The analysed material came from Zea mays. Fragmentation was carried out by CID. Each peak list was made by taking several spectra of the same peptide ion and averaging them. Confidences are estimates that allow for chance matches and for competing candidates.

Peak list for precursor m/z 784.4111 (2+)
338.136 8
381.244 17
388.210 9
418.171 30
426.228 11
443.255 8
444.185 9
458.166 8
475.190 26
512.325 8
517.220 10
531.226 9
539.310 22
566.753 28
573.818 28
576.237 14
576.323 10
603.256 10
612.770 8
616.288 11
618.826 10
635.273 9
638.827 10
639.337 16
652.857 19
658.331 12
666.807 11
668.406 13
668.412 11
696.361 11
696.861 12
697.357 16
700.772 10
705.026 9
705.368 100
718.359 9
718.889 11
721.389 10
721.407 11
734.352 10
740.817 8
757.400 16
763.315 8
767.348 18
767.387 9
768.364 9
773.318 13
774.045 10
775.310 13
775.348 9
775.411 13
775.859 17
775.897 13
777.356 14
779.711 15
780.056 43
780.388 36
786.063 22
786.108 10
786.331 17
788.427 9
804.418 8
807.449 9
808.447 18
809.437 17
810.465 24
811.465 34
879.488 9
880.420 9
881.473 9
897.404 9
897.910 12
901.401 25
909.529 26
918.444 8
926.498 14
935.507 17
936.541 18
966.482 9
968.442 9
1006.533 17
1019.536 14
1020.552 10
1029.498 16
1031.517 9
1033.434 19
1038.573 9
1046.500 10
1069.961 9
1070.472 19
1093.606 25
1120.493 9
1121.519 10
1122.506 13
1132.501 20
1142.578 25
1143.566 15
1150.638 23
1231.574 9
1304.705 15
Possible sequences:
  ASPGILKPDITGPGMN (prob. 99%)
Elemental formula: C68H114N18O22S
Calculated mass: 1566.8076 Da
Order not fixed by the main ion series: A1-S2, P3-I5, P8-D9, P13-G14, M15-N16
Labelled peaks: 418.171 (y4), 475.190 (y5), 576.237 (y6), 901.401 (y9), 1029.498 (y10), 1142.578 (y11), 705.368 (y14 2+), 426.228 (b5), 539.310 (b6), 879.488 (b9), 1093.606 (b11), 1150.638 (b12), 1304.705 (b14), 652.857 (b14 2+), 458.166 (y5-NH3), 786.331 (y8-H2O), 696.361 (y14-H2O 2+), 696.861 (y14-NH3 2+), 775.411 (precursor-H2O 2+), 775.897 (precursor-NH3 2+), 381.244 (int(PGIL)), 697.357 (y14-NH3 2+ M+1), 1143.566 (y11 M+1)